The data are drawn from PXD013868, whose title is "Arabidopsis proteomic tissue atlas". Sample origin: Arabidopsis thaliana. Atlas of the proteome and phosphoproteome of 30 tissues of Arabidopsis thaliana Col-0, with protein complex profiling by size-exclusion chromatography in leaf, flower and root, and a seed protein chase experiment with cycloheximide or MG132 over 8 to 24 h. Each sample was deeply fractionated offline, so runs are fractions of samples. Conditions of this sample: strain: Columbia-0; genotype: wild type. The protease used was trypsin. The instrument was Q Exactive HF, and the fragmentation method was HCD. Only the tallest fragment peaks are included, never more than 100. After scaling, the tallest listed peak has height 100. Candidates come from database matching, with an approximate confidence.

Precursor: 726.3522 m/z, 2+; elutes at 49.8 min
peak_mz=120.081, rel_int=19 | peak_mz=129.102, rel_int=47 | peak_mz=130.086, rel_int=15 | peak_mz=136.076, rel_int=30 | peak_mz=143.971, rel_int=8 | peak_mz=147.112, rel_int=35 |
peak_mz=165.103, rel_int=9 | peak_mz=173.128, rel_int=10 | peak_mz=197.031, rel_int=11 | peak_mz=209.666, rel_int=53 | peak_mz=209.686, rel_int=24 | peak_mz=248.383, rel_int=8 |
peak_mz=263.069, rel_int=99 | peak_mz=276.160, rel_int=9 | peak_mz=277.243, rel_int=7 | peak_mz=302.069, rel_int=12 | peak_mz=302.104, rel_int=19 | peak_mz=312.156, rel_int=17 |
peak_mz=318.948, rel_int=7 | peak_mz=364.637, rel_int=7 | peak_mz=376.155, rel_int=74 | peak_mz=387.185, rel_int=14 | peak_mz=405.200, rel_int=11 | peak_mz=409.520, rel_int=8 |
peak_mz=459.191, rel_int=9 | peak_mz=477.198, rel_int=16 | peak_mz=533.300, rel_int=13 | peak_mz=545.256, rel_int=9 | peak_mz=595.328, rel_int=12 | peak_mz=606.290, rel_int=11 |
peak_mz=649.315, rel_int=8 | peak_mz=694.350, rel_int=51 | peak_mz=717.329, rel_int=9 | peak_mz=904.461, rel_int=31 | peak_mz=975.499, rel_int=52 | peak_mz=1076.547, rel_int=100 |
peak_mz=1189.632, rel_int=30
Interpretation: M(ox)DLTAEELKEEK, very high, 99%
Modified residues: oxidation on M1
Calculated mass: 1450.6861 Da
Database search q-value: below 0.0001
Measured neutral mass: 1450.690 Da
Peak annotations: y1-H2O = 129.102, y1-NH3 = 130.086, y1 = 147.112, b2 = 263.069, y2 = 276.160, b3-CH4SO = 312.156, b3 = 376.155, y3-H2O = 387.185, y3 = 405.200, b4-H2O = 459.191, b4 = 477.198, y4 = 533.300, y10++ = 595.328, prec-CH4SO++ = 694.350, y7 = 904.461, y8 = 975.499, y9 = 1076.547, y10 = 1189.632